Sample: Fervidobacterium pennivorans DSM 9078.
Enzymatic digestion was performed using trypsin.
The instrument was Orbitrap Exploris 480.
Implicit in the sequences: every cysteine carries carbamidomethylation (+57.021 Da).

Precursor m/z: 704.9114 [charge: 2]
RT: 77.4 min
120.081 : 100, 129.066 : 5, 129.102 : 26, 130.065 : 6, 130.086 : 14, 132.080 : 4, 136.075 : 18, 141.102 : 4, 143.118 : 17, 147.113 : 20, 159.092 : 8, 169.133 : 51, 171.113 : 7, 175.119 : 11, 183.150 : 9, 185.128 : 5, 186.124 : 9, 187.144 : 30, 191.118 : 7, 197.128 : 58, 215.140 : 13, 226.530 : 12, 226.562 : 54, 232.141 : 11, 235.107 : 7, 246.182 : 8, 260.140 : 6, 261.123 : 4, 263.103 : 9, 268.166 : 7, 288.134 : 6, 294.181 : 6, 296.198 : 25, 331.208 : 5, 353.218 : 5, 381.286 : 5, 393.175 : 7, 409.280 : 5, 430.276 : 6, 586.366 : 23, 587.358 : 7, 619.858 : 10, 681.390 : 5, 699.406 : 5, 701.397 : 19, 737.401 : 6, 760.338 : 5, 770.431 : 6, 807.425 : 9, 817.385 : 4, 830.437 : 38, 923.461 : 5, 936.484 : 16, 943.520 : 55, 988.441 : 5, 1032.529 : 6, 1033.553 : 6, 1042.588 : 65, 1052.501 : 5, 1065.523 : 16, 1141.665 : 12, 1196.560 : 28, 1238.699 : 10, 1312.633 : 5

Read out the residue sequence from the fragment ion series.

From precursor m/z 704.9114 and charge 2+, the neutral mass comes to 1407.808 Da.

y series read C-terminus first; origin at water plus a proton (19.018):
y1 175.119: +156.101 = R
y2 232.141: +57.022 = G
y3 331.208: +99.067 = V
y4 430.276: +99.068 = V
y 586.366: +156.090 = perhaps R, or G + V (order unknown)
y 701.397: +115.031 = D
y 830.437: +129.040 = E
y 943.520: +113.083 = L/I
y 1042.588: +99.068 = V
y 1141.665: +99.077 = V
y 1238.699: +97.034 = P
From the final y ion to the full peptide (MH+): 170.12 = perhaps A + V, or G + L/I (order unknown)

b-ion series, N-terminus onward, starting at 1.007 (a proton):
b2 171.113: +170.106 = perhaps A + V, or G + L/I (order unknown)
b3 268.166: +97.053 = P

Sequence with mass gaps: [170.106 Da]PVVLED[156.090 Da]VVGR. L = Leu or Ile.

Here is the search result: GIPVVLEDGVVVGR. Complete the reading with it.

GI accounts for the 170.106 gap (calc. 170.106).
GV accounts for the 156.090 gap (calc. 156.090).
Whole peptide: calculated 1407.809 Da, measured 1407.808.

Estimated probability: 99%
What each peak is: a2 = 143.118; b2 = 171.113; y1 = 175.119; y2 = 232.141; b3 = 268.166; internal-PVV = 296.198; y3 = 331.208; internal-IPVV = 409.280; y4 = 430.276; y6 = 586.366; y12++ = 619.858; y7 = 701.397; y8 = 830.437; y9 = 943.520; y10 = 1042.588; y11 = 1141.665; y12 = 1238.699